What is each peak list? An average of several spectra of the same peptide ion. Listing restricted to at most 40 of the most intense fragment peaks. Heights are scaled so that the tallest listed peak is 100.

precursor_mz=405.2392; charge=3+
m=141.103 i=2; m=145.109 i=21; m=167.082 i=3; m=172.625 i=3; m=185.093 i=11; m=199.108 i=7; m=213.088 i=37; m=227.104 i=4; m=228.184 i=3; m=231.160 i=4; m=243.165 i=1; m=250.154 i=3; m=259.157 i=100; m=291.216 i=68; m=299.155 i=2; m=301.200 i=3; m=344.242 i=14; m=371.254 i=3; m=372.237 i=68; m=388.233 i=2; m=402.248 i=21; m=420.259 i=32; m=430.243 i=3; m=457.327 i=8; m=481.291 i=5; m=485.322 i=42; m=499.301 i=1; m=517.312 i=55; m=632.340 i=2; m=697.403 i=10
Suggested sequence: [iTRAQ4plex]-NILPDPEK[iTRAQ4plex] (confidence 99%)
Modifications: an iTRAQ 4-plex tag on the N-terminus and an iTRAQ 4-plex tag on K8 | Explained intensity: 76% | Bonds covered: 6 of 7 | Protein's organism: Plasmodium falciparum | Order taken from the database: N1-I2
Annotation:
145.109,tag ion
185.093,int(PD-CO)
199.108,int(PE-CO)
213.088,int(PD)
227.104,int(PE)
231.160,a1
250.154,y3-H2O^2
291.216,y1
344.242,a2
372.237,b2
402.248,y2-H2O
420.259,y2
457.327,a3
485.322,b3
499.301,y3-H2O
517.312,y3
632.340,y4
697.403,b5

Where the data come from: The biological material was derived from Plasmodium falciparum. Peptide fragmentation: HCD.